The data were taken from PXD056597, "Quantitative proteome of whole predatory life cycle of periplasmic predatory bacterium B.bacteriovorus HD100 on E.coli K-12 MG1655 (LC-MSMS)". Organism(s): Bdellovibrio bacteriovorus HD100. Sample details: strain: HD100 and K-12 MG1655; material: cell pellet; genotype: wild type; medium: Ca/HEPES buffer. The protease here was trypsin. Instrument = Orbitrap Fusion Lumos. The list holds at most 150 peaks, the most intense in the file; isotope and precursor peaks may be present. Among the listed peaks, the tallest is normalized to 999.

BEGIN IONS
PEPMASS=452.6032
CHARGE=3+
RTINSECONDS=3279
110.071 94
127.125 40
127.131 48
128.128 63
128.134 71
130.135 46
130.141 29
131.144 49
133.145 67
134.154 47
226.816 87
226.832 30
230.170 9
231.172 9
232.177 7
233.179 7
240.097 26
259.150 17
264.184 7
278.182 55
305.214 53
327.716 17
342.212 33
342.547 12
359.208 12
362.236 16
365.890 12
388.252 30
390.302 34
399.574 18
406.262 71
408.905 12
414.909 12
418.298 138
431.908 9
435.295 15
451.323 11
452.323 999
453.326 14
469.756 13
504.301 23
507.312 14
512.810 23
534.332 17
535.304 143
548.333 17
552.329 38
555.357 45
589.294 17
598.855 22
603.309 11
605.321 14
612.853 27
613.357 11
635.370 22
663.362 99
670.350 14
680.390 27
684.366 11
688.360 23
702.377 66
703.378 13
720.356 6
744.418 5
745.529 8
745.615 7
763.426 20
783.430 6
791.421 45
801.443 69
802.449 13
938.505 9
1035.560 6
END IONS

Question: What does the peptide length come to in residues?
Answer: 9 amino acid residues.

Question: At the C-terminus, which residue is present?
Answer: L/I = leucine or isoleucine.

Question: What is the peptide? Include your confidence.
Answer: [TMTpro]-LHVVRDAEL
Conf.: 0.99

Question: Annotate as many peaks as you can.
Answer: y5 (603.309), y6 (702.377), y7 (801.443), y8 (938.505), y8++ (469.756), b1 (418.298), b2 (555.357), b2++ (278.182), b3++ (327.716), b6++ (512.810), b7++ (548.333), b8++ (612.853), y6-H2O (684.366), y7-H2O (783.430), b6-NH3++ (504.301), a1 (390.302), imm(H) (110.071), tag ion (305.214), reporter (127.125), reporter (127.131), reporter (128.128), reporter (128.134), reporter (130.135), reporter (130.141), reporter (131.144), reporter (133.145), reporter (134.154), b8++ M+1 (613.357), y6 M+1 (703.378), y7 M+1 (802.449)

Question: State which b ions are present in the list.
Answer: b1, b2, b3, b6, b7 and b8.

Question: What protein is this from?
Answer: Flagellar assembly factor FliW (fliW, Q6MQD1), residues 167 to 175.